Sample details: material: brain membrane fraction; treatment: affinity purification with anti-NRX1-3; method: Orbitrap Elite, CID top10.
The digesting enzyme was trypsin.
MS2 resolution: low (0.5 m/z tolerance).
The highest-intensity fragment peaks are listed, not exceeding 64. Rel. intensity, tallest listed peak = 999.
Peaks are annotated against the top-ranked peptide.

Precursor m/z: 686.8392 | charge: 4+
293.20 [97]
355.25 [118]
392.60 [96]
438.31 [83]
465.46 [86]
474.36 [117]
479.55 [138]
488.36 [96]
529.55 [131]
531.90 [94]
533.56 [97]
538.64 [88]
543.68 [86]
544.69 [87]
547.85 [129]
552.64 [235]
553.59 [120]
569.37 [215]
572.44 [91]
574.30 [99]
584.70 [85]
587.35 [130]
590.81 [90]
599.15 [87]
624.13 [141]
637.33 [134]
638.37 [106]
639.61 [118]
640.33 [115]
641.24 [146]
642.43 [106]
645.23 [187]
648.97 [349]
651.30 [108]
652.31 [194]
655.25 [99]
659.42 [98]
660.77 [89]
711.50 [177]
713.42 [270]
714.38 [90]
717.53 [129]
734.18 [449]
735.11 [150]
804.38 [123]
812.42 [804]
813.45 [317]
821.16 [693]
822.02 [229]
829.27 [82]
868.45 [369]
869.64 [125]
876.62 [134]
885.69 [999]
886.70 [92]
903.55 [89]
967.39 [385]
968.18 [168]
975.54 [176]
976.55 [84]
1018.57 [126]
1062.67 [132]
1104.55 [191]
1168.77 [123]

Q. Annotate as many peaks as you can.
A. 569.37 (y5), 868.45 (y8), 1168.77 (y11), 648.97 (y12 2+), 734.18 (y14 2+), 821.16 (y15 2+), 885.69 (y16 2+), 599.15 (b5), 713.42 (b6), 812.42 (b7), 975.54 (b8), 488.36 (b8 2+), 1104.55 (b9), 355.25 (y3 or b3), 714.38 (b6 M+1), 813.45 (b7 M+1), 869.64 (y8 M+1), 976.55 (b8 M+1)

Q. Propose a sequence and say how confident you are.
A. TPRDENVYEC(pam)VAQNSVGEITIHAK
Match probability: 90%
Lower-ranked matches: none in contention

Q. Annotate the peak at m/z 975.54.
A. The peak at m/z 975.54 belongs to b8, i.e. the first 8 residues (TPRDENVY), charge 1+.

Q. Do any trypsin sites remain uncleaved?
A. The peptide has 1, after R3.